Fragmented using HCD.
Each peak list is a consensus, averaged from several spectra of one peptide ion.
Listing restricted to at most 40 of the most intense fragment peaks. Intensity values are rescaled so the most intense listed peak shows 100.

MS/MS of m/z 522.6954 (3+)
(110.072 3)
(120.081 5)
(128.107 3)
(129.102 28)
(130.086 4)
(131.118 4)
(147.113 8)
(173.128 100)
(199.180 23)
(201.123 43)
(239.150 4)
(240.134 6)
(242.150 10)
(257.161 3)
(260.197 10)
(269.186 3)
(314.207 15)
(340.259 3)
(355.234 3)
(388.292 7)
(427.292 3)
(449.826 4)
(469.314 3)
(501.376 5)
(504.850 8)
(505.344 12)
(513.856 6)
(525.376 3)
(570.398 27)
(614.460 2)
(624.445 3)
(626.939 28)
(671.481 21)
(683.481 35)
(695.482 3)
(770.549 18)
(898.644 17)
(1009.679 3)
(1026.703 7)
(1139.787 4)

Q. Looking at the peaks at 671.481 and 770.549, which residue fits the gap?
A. The observed gap, 99.068, agrees with the residue mass of valine (V), 99.068.

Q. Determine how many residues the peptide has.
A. The peptide has 14 residues.

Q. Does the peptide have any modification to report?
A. No, there is none to report.

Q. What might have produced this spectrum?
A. SLLLLQKVGLIKLK
Confidence: confident

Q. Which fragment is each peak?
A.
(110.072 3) [?]
(120.081 5) [?]
(128.107 3) [?]
(129.102 28) [y1-H2O]
(130.086 4) [y1-NH3]
(131.118 4) [?]
(147.113 8) [y1]
(173.128 100) [a2]
(199.180 23) [?]
(201.123 43) [b2]
(239.150 4) [?]
(240.134 6) [?]
(242.150 10) [LQ internal]
(257.161 3) [QK internal]
(260.197 10) [y2]
(269.186 3) [?]
(314.207 15) [b3]
(340.259 3) [LLL internal]
(355.234 3) [LLQ internal]
(388.292 7) [y3]
(427.292 3) [b4]
(449.826 4) [y8++]
(469.314 3) [LQKV internal]
(501.376 5) [y4]
(504.850 8) [?]
(505.344 12) [y9-NH3++]
(513.856 6) [y9++]
(525.376 3) [?]
(570.398 27) [y10++]
(614.460 2) [y5]
(624.445 3) [?]
(626.939 28) [y11++]
(671.481 21) [y6]
(683.481 35) [y12++]
(695.482 3) [?]
(770.549 18) [y7]
(898.644 17) [y8]
(1009.679 3) [y9-NH3]
(1026.703 7) [y9]
(1139.787 4) [y10]

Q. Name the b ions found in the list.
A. b2, b3 and b4.

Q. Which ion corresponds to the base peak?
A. m/z: 173.128 | Ion: a2 | Description: the first 2 residues (SL), charge 1+, minus CO

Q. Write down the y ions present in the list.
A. y1, y2, y3, y4, y5, y6, y7, y8, y9, y10, y11 and y12.

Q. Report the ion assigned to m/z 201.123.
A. m/z 201.123 is identified as b2, representing the first 2 residues (SL), charge 1+.